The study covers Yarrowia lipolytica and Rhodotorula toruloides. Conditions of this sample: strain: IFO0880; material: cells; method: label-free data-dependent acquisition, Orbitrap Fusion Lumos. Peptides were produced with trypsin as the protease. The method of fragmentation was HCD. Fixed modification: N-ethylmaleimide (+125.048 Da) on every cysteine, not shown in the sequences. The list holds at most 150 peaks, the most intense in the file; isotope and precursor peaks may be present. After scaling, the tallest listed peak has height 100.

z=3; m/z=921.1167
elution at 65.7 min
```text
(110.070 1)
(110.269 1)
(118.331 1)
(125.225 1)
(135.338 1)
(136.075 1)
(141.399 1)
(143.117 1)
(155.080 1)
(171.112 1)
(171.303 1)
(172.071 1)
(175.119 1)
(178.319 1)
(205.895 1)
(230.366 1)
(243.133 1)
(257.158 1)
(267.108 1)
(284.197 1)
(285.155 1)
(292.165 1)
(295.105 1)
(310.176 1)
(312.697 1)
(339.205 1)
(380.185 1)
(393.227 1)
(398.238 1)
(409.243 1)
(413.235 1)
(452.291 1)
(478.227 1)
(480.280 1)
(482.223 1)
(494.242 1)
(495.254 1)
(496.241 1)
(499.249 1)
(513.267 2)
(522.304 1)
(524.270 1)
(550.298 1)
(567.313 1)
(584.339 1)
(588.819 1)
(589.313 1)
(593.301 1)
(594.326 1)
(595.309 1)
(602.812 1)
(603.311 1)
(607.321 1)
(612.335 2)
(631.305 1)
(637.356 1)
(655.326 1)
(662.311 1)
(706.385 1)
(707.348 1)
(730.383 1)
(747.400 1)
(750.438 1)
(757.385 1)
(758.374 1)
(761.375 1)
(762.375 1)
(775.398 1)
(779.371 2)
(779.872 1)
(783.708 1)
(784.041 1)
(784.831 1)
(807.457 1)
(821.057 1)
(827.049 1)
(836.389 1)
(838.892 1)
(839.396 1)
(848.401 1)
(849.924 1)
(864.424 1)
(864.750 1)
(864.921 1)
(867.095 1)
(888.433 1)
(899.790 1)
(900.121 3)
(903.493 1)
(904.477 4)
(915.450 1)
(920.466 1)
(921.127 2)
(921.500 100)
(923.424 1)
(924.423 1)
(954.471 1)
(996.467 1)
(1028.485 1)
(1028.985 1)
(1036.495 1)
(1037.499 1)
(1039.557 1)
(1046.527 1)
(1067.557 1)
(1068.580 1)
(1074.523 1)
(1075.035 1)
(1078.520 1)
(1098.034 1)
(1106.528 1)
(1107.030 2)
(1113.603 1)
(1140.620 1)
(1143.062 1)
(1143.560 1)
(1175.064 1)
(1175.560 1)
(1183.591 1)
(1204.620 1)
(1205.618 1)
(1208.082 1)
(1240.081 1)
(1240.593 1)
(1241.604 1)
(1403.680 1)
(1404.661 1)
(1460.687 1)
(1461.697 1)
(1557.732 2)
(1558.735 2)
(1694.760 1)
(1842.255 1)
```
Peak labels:
- 175.12: y1
- 393.23: y3
- 593.30: y5
- 707.35: y6
- 836.39: y7
- 923.42: y8
- 1036.50: y9
- 1183.59: y10
- 1403.68: y12
- 1460.69: y13
- 1557.73: y14
- 779.37: y14(2+)
- 1694.76: y15
- 1028.49: y18(2+)
- 1106.53: y20(2+)
- 1175.06: y21(2+)
- 171.11: b2
- 284.20: b3
- 413.24: b4
- 550.30: b5
- 607.32: b6
- 706.39: b7
- 954.47: b9
- 1067.56: b10
- 1204.62: b11
- 602.81: b11(2+)
- 761.38: b14(2+)
- 838.89: y15-18(2+)
- 1074.52: y20-64(2+)
- 1098.03: y20-17(2+)
- 1143.06: y21-64(2+)
- 1140.62: b11-64
- 143.12: a2
- 522.30: a5
- 1039.56: a10
- 899.79: p-64(3+)
- 915.45: p-17(3+)
- 110.07: immonium H
- 136.08: immonium Y
- 603.31: b11(2+) iso1
- 779.87: y14(2+) iso1
- 839.40: y15-18(2+) iso1
- 924.42: y8 iso1
- 1028.99: y18(2+) iso1
- 1037.50: y9 iso1
- 1107.03: y20(2+) iso1
- 1143.56: y21-64(2+) iso1
- 1175.56: y21(2+) iso1
- 1205.62: b11 iso1
- 1461.70: y13 iso1
- 1558.74: y14 iso1
Possible identities:
1) VALEHGVTM(+15.99)IHPGYGFLSENAEFAR (0.99)
PTMs: oxidation on M9
Theoretical neutral mass: 2760.3330 Da
Precursor mass error: -1.7 ppm
Intensity explained: 15%
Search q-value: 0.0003
Precursor neutral mass: 2760.328 Da
Order not shown by the fragments: V1-A2, T8-M9, A21-E22, F23-A24